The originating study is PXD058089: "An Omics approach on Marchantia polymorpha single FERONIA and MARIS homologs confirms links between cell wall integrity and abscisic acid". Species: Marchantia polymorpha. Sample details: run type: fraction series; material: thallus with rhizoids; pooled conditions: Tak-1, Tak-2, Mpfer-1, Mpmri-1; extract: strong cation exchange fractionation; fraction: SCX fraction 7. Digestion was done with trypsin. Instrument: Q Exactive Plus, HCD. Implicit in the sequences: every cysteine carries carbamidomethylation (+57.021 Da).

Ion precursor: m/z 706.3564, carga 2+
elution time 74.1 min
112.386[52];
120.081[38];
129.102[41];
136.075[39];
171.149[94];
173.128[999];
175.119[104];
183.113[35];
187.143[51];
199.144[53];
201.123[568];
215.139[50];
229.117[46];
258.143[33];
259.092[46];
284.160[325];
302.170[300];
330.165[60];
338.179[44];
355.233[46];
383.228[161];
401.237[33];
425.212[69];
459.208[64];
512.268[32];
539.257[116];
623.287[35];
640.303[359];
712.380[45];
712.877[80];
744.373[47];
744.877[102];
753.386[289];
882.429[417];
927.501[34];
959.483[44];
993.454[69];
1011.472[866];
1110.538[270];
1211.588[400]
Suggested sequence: SITVEEITNSYR (almost certain)
Theoretical neutral mass: 1410.6991 Da; Explained intensity: 89%; Cleavages seen: 10 of 11; Source protein: CBS domain-containing protein (AXG93_59s1100, A0A176W4Y9); Residues: 205-216; Observed mass: 1410.698 Da; Residues the ladder does not order: S1-I2
Fragment ions: 173.128 (a2), 1011.472 (y8), 201.123 (b2), 882.429 (y7), 1211.588 (y10), 640.303 (y5), 284.160 (b3-H2O), 302.170 (b3), 753.386 (y6), 1110.538 (y9), 383.228 (b4-H2O), 539.257 (y4), 175.119 (y1), 425.212 (y3), 993.454 (y8-H2O), 459.208 (int(TVEE)), 330.165 (int(TVE)), 187.143 (int(IT-CO)), 215.139 (int(IT)), 259.092 (int(EE)), 229.117 (int(VE)), 338.179 (y2), 136.075 (imm Y), 183.113 (b2-H2O), 401.237 (b4), 512.268 (b5-H2O)